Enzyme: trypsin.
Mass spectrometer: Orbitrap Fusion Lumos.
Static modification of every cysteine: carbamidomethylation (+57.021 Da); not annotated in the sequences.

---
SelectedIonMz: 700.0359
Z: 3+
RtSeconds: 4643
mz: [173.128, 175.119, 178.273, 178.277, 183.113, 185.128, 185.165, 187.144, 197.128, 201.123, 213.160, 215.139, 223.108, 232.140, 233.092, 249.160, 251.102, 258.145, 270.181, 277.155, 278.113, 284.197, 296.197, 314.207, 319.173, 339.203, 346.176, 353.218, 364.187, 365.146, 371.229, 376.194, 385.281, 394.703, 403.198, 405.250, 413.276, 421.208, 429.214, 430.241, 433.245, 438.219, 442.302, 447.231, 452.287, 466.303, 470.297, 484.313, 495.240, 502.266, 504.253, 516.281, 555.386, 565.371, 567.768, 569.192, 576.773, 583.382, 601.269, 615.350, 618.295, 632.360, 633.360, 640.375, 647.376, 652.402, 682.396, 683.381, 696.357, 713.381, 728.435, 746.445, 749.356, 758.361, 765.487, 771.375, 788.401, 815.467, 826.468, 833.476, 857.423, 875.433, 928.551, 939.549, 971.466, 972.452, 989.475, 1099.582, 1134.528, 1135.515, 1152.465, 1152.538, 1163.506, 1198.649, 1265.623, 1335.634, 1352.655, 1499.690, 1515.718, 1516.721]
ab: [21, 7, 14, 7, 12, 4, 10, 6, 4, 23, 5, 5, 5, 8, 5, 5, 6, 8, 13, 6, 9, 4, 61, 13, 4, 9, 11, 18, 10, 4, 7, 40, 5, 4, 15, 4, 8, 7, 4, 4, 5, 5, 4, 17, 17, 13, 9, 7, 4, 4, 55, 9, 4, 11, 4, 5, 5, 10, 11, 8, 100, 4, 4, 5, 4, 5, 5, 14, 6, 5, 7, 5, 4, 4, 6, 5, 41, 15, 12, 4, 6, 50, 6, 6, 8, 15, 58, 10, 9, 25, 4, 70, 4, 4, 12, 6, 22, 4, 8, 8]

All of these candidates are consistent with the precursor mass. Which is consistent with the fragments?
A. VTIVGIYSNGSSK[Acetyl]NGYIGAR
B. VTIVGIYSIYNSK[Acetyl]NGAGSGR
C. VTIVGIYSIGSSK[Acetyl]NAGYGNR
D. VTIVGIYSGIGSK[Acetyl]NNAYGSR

B, which is VTIVGIYSIYNSK[Acetyl]NGAGSGR.

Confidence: 90%
Annotated peaks:
a2 173.128
y1 175.119
b2-H2O 183.113
internal-IV-CO 185.165
internal-TI-CO 187.144
internal-TI-H2O 197.128
b2 201.123
internal-IV 213.160
internal-TI 215.139
internal-YS-CO 223.108
y2 232.140
internal-YS-H2O 233.092
internal-IY-CO 249.160
internal-YS 251.102
internal-SK[Acetyl] 258.145
internal-IVG 270.181
internal-IY 277.155
internal-YN 278.113
b3-H2O 296.197
b3 314.207
y3 319.173
internal-IYS-H2O 346.176
internal-IYS 364.187
internal-YNS 365.146
internal-TIVG 371.229
y4 376.194
a4 385.281
y8++ 394.703
b4 413.276
internal-GIYS 421.208
internal-VGIY 433.245
y9++ 438.219
a5 442.302
y5 447.231
b5-H2O 452.287
b5 470.297
y10++ 495.240
y6 504.253
a6 555.386
b6-H2O 565.371
y11-H2O++ 567.768
y11++ 576.773
b6 583.382
y7-NH3 601.269
y7 618.295
b7-H2O 728.435
b7 746.445
y14-H2O++ 749.356
y14++ 758.361
y8-NH3 771.375
y8 788.401
b8-H2O 815.467
b8 833.476
y9-H2O 857.423
y9 875.433
b9-H2O 928.551
y10-H2O 971.466
y10-NH3 972.452
y10 989.475
y11-H2O 1134.528
y11-NH3 1135.515
y11 1152.538
y12 1265.623
y13-NH3 1335.634
y13 1352.655
y14 1515.718
y14 isotope 1516.721